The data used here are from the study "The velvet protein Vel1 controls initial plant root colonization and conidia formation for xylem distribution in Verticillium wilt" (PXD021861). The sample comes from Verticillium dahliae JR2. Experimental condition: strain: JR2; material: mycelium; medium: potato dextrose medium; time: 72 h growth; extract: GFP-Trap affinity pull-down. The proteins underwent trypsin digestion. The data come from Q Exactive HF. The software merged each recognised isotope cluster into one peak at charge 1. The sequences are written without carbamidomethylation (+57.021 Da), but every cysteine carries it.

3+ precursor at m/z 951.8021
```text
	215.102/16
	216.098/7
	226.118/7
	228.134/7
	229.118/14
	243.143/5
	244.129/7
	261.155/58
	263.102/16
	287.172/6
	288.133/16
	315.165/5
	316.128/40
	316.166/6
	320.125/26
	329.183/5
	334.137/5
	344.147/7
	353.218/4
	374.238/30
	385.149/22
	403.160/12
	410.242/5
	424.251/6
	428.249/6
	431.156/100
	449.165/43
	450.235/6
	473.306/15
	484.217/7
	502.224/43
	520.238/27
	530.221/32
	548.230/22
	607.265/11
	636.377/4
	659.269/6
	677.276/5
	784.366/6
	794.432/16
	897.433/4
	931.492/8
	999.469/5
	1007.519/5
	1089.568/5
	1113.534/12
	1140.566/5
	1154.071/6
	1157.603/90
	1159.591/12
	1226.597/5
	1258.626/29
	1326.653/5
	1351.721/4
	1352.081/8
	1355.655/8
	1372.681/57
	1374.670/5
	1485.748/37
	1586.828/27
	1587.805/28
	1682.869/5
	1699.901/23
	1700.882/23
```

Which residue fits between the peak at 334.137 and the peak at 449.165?
The spacing of 115.028 matches aspartate (D), whose residue mass is 115.027.

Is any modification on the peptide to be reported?
Negative.

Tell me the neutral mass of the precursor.
It is 2852.384 Da, since (m/z − 1.00728) × 3 gives that value.

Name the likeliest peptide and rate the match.
EGFDVEYSAGVLTLNTPEHGTYVINK, very high

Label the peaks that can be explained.
215.102 internal DV, 216.098 internal NT, 228.134 internal LN, 229.118 internal VE, 243.143 y2-H2O, 244.129 y2-NH3, 261.155 y2, 263.102 internal FD, 315.165 internal SAGV, 316.128 b3-H2O, 320.125 internal GFD, 329.183 internal TLN, 334.137 b3, 344.147 internal DVE, 374.238 y3, 431.156 b4-H2O, 449.165 b4, 473.306 y4, 520.238 a5, 530.221 b5-H2O, 548.230 b5, 636.377 y5, 659.269 b6-H2O, 677.276 b6, 794.432 y7, 931.492 y8, 1007.519 y19++, 1140.566 y10-NH3, 1157.603 y10, 1258.626 y11, 1355.655 y12-NH3, 1372.681 y12, 1485.748 y13, 1586.828 y14, 1682.869 y15-NH3, 1699.901 y15

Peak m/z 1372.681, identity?
The peak at m/z 1372.681 is assigned to y12, which represents the last 12 residues (NTPEHGTYVINK), charge 1+.

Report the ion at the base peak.
You are looking at b4-H2O at m/z 431.156, which corresponds to the first 4 residues (EGFD), charge 1+ after loss of water.

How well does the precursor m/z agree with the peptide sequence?
Theoretical m/z = 951.8029, thus error = -0.8 ppm.